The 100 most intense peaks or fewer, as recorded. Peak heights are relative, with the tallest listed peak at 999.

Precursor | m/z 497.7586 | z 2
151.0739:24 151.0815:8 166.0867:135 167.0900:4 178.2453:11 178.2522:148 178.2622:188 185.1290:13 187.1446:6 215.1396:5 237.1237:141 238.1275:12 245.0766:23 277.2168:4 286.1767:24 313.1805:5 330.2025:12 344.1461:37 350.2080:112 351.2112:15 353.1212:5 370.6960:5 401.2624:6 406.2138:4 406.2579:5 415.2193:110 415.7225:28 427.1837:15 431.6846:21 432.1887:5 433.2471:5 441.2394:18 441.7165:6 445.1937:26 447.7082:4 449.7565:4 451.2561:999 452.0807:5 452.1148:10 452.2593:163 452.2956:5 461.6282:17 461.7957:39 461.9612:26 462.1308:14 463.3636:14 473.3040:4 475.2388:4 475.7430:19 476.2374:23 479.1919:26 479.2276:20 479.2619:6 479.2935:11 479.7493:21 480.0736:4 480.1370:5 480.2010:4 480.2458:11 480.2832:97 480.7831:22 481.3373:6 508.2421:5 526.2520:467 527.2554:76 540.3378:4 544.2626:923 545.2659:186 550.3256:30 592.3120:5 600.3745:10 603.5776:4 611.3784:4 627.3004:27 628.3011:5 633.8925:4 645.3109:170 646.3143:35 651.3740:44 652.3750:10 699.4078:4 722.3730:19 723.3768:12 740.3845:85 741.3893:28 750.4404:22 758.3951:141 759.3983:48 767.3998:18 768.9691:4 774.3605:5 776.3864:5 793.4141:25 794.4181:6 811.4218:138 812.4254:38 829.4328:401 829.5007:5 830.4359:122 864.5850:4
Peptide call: DEVTVTIAF
ID confidence: very high
PTMs: none; Monoisotopic mass: 993.5019 Da; Precursor error: +0.8 ppm; Intensity explained: 80%; Bonds covered: 7 of 8; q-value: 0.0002; Species: Homo sapiens; Order taken from the database: D1-E2
Identified fragments:
mz,ion
451.2561,y4+
544.2626,b5+
526.2520,b5-H2O+
829.4328,b8+
545.2659,b5+ M+1
645.3109,b6+
452.2593,y4+ M+1
758.3951,b7+
237.1237,y2+
811.4218,b8-H2O+
166.0867,y1+
830.4359,b8+ M+1
350.2080,y3+
740.3845,b7-H2O+
527.2554,b5-H2O+ M+1
759.3983,b7+ M+1
651.3740,y6+
812.4254,b8-H2O+ M+1
344.1461,b3+
646.3143,b6+ M+1
550.3256,y5+
741.3893,b7-H2O+ M+1
627.3004,b6-H2O+
445.1937,b4+
286.1767,TIA internal
245.0766,b2+
750.4404,y7+
351.2112,y3+ M+1
427.1837,b4-H2O+
185.1290,IA internal
238.1275,y2+ M+1
652.3750,y6+ M+1
187.1446,TI-CO internal
215.1396,TI internal
628.3011,b6-H2O+ M+1
433.2471,y4-H2O+
167.0900,y1+ M+1

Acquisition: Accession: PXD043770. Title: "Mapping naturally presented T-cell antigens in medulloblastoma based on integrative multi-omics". This sample is of Homo sapiens origin. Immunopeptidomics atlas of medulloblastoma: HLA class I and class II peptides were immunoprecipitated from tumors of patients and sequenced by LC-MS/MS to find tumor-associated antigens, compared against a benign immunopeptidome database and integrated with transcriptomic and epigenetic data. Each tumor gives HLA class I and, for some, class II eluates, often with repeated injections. Recorded for this sample: material: brain tumor tissue; clinical group: medulloblastoma; extract: HLA class I immunoprecipitation (W6/32). The peptides under study were measured in the absence of a protease digestion step. MS instrument: Orbitrap Fusion Lumos | fragmentation: CID.